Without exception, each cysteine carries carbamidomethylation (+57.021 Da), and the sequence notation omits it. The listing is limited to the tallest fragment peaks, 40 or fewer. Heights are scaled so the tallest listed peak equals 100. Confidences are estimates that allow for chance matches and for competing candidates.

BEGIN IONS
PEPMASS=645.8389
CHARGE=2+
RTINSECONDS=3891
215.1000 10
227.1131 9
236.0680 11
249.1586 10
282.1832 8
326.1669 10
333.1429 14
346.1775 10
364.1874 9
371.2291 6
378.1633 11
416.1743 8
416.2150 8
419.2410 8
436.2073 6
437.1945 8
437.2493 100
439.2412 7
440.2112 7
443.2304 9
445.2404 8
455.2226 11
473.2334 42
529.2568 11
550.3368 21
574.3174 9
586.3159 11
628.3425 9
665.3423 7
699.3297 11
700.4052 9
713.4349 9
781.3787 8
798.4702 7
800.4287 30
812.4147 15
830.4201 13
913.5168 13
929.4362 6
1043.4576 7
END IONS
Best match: DVYLSYLPLAH
Confidence: more likely than not
Lower-ranked matches: DVYISYLPLAH (less likely)
Annotated peaks (best match): 215.1000: b2, 227.1131: y2, 346.1775: internal YLS-H2O, 364.1874: internal YLS, 378.1633: b3, 419.2410: y4-H2O, 437.2493: y4, 473.2334: b4-H2O, 550.3368: y5, 800.4287: y7, 913.5168: y8

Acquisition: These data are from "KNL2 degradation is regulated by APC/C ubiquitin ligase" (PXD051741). Sample source (organism): Arabidopsis thaliana. Recorded for this sample: extract: IgG bead affinity purification, in-gel tryptic digest. The protease here was trypsin. Which instrument? maXis.